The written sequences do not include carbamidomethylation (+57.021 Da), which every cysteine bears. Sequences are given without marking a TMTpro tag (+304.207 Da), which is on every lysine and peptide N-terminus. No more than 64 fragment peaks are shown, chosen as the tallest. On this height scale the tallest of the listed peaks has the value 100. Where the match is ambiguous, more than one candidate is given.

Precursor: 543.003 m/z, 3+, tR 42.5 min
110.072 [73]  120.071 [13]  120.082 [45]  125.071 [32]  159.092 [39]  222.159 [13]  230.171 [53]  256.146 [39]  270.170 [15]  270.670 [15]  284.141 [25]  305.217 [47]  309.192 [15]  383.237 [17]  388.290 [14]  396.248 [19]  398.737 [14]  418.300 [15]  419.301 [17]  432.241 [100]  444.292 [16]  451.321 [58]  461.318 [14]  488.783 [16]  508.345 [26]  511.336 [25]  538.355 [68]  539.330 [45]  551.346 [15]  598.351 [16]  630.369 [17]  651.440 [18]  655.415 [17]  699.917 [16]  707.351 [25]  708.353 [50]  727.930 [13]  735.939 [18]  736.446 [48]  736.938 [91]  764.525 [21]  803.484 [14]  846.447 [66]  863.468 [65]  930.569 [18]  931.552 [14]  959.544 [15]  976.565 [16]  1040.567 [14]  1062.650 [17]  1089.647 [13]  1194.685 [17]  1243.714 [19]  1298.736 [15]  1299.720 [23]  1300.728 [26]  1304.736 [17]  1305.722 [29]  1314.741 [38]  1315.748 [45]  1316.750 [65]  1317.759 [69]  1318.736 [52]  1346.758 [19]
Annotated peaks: 159.092 -> W immonium, 305.217 -> tag ion, 432.241 -> b4++, 451.321 -> y1, 461.318 -> b1, 488.783 -> b5++, 538.355 -> y2, 630.369 -> b2-NH3, 651.440 -> y3, 764.525 -> y4, 846.447 -> b4-NH3, 863.468 -> b4, 976.565 -> b5, 1089.647 -> b6
Peptide call: RWTDLLSK
Probability correct: 0.98
PTMs: only the fixed ones | Chemical formula: C62[13C]14H125N15[15N]4O19 | Calculated mass: 1625.9750 Da | Intensity explained: 29% | Backbone bonds with an ion: 5 of 7 | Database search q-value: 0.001 | Source protein: Microtubule-actin cross-linking factor 1, isoforms 6/7 (Macf1, Q69ZZ9) | Organism: Mus musculus | Precursor neutral mass: 1625.987 Da

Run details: The specimen is from Mus musculus. Proteins were subjected to digestion with trypsin. These spectra were measured on Orbitrap Fusion Lumos.